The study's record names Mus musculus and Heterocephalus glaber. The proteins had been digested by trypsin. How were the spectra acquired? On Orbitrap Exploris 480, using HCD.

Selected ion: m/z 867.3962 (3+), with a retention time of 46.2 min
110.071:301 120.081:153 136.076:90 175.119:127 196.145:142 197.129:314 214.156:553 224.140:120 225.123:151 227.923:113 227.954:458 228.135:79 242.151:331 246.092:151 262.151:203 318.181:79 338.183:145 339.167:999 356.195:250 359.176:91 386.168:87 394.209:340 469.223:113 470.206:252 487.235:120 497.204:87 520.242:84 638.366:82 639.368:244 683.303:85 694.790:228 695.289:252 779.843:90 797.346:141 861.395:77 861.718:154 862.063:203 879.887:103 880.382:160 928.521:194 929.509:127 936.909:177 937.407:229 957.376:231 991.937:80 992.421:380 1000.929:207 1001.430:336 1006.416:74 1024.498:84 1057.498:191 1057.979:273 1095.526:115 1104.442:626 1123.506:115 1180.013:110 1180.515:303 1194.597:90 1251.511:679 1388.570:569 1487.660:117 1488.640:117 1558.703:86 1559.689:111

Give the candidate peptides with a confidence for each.
1. QLNMIQNAEAVHFFC[+57.0215]NYEESR [secure]

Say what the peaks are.
110.071 imm H, 120.081 imm F, 136.076 imm Y, 175.119 y1, 214.156 a2, 224.140 b2-H2O, 225.123 b2-NH3, 228.135 LN internal, 242.151 b2, 246.092 NM internal, 262.151 y2, 338.183 b3-H2O, 339.167 b3-NH3, 356.195 b3, 359.176 LNM internal, 386.168 NAEA internal, 469.223 b4-H2O, 470.206 b4-NH3, 487.235 b4, 520.242 y4, 683.303 y5, 694.790 y10(2+), 695.289 y10(2+) 13C, 779.843 y12(2+), 797.346 y6, 861.395 prec-H2O(3+), 861.718 prec-NH3(3+), 879.887 y14(2+), 880.382 y14(2+) 13C, 936.909 y15(2+), 937.407 y15(2+) 13C, 957.376 y7, 991.937 y16-H2O(2+), 992.421 y16-NH3(2+), 1000.929 y16(2+), 1001.430 y16(2+) 13C, 1024.498 b9-H2O, 1095.526 b10-H2O, 1104.442 y8, 1180.013 y19(2+), 1180.515 y19(2+) 13C, 1194.597 b11-H2O, 1251.511 y9, 1388.570 y10, 1487.660 y11

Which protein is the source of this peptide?
4-aminobutyrate aminotransferase, mitochondrial (Abat, A0AAX6Q3Y9, Heterocephalus glaber), residues 61 to 81; the same sequence is also encoded elsewhere (other genes: 1).